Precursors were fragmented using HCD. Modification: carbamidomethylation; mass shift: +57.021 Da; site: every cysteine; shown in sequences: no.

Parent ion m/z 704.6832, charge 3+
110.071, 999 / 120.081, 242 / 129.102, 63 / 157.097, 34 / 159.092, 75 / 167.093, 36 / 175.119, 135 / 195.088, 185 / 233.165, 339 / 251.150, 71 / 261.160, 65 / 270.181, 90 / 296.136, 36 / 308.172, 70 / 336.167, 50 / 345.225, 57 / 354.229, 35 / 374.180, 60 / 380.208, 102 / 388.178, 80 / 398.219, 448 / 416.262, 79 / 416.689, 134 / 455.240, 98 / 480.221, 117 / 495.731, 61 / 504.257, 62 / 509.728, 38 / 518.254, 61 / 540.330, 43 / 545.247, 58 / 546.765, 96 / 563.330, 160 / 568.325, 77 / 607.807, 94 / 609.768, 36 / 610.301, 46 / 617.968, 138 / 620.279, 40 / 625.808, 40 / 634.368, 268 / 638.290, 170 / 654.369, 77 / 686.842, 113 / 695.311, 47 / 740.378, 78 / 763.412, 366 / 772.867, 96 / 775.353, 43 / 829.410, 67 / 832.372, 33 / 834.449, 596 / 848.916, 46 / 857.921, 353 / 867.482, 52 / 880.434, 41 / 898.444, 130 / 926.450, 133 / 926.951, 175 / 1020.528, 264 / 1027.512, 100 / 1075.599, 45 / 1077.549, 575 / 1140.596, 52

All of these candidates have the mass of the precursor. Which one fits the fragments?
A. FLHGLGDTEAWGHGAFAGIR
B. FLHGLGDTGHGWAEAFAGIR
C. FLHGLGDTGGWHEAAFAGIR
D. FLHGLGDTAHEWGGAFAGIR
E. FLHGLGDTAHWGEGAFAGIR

B, that is, FLHGLGDTGHGWAEAFAGIR.

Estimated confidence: confident
Ion assignments:
  110.071 immonium H
  120.081 immonium F
  159.092 immonium W
  167.093 int. HG-CO
  175.119 y1
  195.088 int. HG
  233.165 a2
  251.150 int. LH
  261.160 b2
  296.136 int. TGH
  308.172 int. LHG
  345.225 y3
  380.208 b3-H2O
  398.219 b3
  416.262 y4
  455.240 b4
  518.254 b10 2+
  540.330 a5
  546.765 b11 2+
  563.330 y5
  568.325 b5
  607.807 y11 2+
  617.968 y18 3+
  634.368 y6
  686.842 y13 2+
  740.378 b7
  763.412 y7
  772.867 y15 2+
  829.410 y16 2+
  834.449 y8
  848.916 y17-H2O 2+
  857.921 y17 2+
  880.434 b9-H2O
  898.444 b9
  926.450 y18 2+
  926.951 y18 2+ isotope
  1020.528 y9
  1077.549 y10